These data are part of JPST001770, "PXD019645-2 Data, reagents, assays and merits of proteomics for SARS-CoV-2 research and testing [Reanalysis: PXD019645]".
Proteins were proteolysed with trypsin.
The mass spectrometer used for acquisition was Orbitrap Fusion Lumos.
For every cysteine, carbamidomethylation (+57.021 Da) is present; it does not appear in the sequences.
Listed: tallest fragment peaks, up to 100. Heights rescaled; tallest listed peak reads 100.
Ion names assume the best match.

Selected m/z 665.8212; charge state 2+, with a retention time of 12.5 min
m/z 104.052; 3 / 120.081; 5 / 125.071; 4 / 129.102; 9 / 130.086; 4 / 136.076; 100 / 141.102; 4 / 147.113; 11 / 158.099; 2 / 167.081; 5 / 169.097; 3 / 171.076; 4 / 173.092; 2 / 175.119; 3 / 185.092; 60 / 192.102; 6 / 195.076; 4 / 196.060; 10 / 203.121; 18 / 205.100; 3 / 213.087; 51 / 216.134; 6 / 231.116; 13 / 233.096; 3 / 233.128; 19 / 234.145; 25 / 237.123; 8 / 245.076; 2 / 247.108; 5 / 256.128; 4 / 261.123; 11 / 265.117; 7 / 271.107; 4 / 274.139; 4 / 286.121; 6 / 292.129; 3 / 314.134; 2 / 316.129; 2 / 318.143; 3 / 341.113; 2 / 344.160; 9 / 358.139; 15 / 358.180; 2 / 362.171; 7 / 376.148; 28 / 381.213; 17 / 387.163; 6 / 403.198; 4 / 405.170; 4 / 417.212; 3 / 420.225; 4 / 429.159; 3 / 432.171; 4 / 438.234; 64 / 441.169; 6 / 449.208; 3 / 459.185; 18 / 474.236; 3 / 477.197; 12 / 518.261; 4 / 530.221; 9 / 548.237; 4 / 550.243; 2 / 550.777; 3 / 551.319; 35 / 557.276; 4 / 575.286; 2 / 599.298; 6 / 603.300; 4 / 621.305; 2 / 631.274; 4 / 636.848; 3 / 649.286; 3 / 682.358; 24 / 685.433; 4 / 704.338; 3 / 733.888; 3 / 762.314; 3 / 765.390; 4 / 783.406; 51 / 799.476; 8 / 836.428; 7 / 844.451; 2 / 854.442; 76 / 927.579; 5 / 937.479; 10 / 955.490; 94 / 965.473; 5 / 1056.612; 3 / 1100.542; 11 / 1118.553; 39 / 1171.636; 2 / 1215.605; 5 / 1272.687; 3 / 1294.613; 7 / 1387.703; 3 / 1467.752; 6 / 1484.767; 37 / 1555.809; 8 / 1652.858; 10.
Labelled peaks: M immonium at 104.05; F immonium at 120.08; y1-H2O at 129.10; y1-NH3 at 130.09; Y immonium at 136.08; y1 at 147.11; int(TA) at 173.09; a2 at 185.09; b2-H2O at 195.08; int(TM-CO) at 205.10; b2 at 213.09; y2-H2O at 216.13; int(TM) at 233.10; int(PY-CO) at 233.13; y2 at 234.15; int(YT-CO) at 237.12; int(YT-H2O) at 247.11; int(TAT-H2O) at 256.13; int(PY) at 261.12; int(YT) at 265.12; int(TAT) at 274.14; int(GFS) at 292.13; int(PYT-H2O) at 344.16; b3-H2O at 358.14; int(PYT) at 362.17; b3 at 376.15; y3 at 381.21; int(TMIG) at 403.20; y4-H2O at 420.23; y4 at 438.23; b4-H2O at 459.19; b4 at 477.20; b5-H2O at 530.22; b5 at 548.24; y10-H2O 2+ at 550.78; y5 at 551.32; y11-H2O 2+ at 599.30; b6-H2O at 631.27; b6 at 649.29; y6 at 682.36; b7-H2O at 762.31; y7-H2O at 765.39; y7 at 783.41; y8-H2O at 836.43; y8 at 854.44; y9-H2O at 937.48; y9 at 955.49; y10-H2O at 1100.54; y10 at 1118.55; y11 at 1215.61
Best candidate: DPYTATMIGFSK - 0.99
Chemical formula: C60H91N13O19S
Monoisotopic mass: 1329.6275 Da
Intensity explained: 78%